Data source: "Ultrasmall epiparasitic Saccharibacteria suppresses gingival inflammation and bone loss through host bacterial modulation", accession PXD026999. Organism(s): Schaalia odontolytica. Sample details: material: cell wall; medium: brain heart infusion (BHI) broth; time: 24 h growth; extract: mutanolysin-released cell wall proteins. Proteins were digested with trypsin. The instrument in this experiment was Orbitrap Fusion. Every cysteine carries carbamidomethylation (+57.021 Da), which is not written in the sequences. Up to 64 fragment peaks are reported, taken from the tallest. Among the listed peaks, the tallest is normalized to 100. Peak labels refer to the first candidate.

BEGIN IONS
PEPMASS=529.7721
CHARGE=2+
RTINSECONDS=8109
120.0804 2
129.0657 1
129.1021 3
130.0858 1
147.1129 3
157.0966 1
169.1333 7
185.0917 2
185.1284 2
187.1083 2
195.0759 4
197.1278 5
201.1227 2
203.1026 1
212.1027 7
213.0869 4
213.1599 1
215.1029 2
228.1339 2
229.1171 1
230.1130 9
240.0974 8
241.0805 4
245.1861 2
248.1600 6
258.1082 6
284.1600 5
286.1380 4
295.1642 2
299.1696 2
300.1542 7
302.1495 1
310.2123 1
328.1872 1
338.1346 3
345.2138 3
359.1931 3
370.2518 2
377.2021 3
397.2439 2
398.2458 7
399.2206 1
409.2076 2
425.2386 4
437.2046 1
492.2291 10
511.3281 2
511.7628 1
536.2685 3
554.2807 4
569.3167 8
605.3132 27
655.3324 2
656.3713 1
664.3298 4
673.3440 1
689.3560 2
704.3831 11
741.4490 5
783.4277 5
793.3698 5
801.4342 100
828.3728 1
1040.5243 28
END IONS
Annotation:
129.1021,y1-H2O+
130.0858,y1-NH3+
147.1129,y1+
169.1333,internal-PV-CO
197.1278,internal-PV
201.1227,internal-LD-CO
213.1599,internal-VL
229.1171,internal-LD
230.1130,a2+
240.0974,b2-H2O+
241.0805,b2-NH3+
248.1600,y2+
258.1082,b2+
310.2123,internal-PVL
328.1872,internal-VLD
338.1346,b3-NH3+
359.1931,y3-H2O+
377.2021,y3+
425.2386,internal-PVLD
437.2046,b4-NH3+
492.2291,y4+
554.2807,internal-PVLDE
605.3132,y5+
655.3324,internal-PVLDET
664.3298,b6-H2O+
704.3831,y6+
783.4277,y7-H2O+
793.3698,b7-H2O+
801.4342,y7+
Peptide matches:
#1 QEPVLDETK (high)
Modifications: none; Monoisotopic mass: 1057.5292 Da; Share of listed intensity explained: 66%; Backbone bonds with an ion: 7 of 8; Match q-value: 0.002; Protein: Energy-dependent translational throttle protein EttA (ettA, A0A0V8RSY7); Location: 75-83; Organism: Schaalia odontolytica; Neutral mass: 1057.530 Da; Specificity: one end was not made by the enzyme; Order not shown by the fragments: Q1-E2